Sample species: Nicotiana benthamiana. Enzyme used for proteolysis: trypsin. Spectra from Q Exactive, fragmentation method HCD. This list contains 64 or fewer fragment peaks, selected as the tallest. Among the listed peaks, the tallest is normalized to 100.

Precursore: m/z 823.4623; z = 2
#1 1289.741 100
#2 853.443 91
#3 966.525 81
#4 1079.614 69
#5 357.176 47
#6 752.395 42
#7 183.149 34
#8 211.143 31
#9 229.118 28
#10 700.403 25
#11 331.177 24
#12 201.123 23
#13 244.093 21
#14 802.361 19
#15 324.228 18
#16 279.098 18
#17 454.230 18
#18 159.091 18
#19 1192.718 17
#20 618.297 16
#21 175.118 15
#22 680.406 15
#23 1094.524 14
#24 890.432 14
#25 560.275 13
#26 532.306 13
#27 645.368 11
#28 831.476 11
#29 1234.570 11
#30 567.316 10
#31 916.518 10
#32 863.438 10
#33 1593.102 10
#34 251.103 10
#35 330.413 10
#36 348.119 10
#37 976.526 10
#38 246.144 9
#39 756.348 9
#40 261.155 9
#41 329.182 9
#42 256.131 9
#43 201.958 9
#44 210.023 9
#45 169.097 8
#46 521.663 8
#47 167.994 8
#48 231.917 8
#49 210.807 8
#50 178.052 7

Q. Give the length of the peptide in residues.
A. It has 15 residues.

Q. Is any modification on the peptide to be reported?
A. No, nothing to report.

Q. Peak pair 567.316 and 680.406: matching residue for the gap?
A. Spacing 113.090 -> leucine or isoleucine (L/I), residue mass 113.084.

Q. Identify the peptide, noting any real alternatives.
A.
1. LDQPIILTGYSALNK (0.99)

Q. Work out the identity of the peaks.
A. 183.149 internal PI-CO, 201.123 a(2), 211.143 internal PI, 229.118 b(2), 244.093 internal DQ, 251.103 internal YS, 261.155 y(2), 324.228 internal PII, 329.182 a(3), 357.176 b(3), 454.230 b(4), 532.306 y(5), 567.316 b(5), 645.368 y(12)++, 680.406 b(6), 700.403 y(13)-H2O++, 752.395 y(7), 853.443 y(8), 966.525 y(9), 1079.614 y(10), 1289.741 y(12)

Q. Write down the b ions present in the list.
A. b2, b3, b4, b5 and b6.

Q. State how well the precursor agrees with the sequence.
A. Since the calculated m/z is 823.4616, the error works out to +0.8 ppm.

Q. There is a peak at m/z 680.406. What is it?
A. The ion b(6) accounts for m/z 680.406: the first 6 residues (LDQPII), charge 1+.